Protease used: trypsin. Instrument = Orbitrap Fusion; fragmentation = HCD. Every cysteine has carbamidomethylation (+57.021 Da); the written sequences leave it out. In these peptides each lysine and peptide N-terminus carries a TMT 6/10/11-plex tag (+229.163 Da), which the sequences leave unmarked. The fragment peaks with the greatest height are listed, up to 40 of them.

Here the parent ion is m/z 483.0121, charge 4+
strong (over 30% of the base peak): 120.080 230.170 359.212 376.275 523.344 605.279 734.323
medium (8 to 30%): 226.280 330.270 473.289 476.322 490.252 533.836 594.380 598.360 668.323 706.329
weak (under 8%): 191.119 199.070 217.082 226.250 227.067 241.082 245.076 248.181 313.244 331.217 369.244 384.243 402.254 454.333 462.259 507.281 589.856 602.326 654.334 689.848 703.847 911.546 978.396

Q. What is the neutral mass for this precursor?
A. M = (m/z − 1.00728) × 4 = 1928.019 Da.

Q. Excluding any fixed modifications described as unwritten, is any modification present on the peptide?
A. Negative.

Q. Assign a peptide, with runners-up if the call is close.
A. EMDEEDKAFK
Reliability: 99%

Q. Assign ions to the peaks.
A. 230.17: tag ion; 605.28: b3; 376.28: y1; 120.08: imm. F; 523.34: y2; 359.21: b1; 734.32: b4; 533.84: y5^2; 476.32: y4^2; 490.25: b2; 594.38: y3; 668.32: b7^2; 598.36: y6^2; 473.29: int. DK; 706.33: a4; 462.26: a2; 978.40: b6; 331.22: a1; 227.07: int. DE-H2O; 245.08: int. DE; 703.85: b8^2; 217.08: int. DE-CO